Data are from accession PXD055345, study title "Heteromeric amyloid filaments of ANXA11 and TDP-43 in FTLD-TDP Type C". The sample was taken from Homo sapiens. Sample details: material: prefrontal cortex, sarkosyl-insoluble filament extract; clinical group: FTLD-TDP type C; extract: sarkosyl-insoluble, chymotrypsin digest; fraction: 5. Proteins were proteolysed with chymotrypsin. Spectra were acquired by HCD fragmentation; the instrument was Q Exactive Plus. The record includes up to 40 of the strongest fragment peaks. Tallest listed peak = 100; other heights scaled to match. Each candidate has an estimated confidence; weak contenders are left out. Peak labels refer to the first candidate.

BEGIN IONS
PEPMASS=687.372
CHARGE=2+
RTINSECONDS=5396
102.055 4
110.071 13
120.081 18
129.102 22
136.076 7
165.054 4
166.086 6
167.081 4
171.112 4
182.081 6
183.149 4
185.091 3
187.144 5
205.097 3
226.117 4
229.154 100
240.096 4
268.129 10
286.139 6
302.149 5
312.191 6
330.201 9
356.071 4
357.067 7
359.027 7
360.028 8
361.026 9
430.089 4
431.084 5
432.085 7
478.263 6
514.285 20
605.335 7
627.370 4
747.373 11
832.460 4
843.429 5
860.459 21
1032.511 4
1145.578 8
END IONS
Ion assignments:
| m/z | ion |
|---|---|
| 229.154 | y2 |
| 330.201 | y3 |
| 514.285 | y5 |
| 627.370 | y6 |
| 747.373 | b7 |
| 860.459 | b8 |
| 1145.578 | b11 |
| 312.191 | y3-H2O |
| 226.117 | b2-NH3 |
| 843.429 | b8-NH3 |
| 832.460 | a8 |
| 167.081 | int(PS-H2O) |
| 185.091 | int(PS) |
| 205.097 | int(FG) |
| 268.129 | int(PST-H2O) |
| 286.139 | int(PST) |
| 120.081 | imm. F |
Rank 1: NKNSFGVIPSTPL, 0.90
Mods: none | Backbone bonds with an ion: 4 of 12 | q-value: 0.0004 | Protein match: AP-2 complex subunit beta (AP2B1, P63010) | Location: 758-770 | Organism: Homo sapiens | Observed mass: 1372.729 Da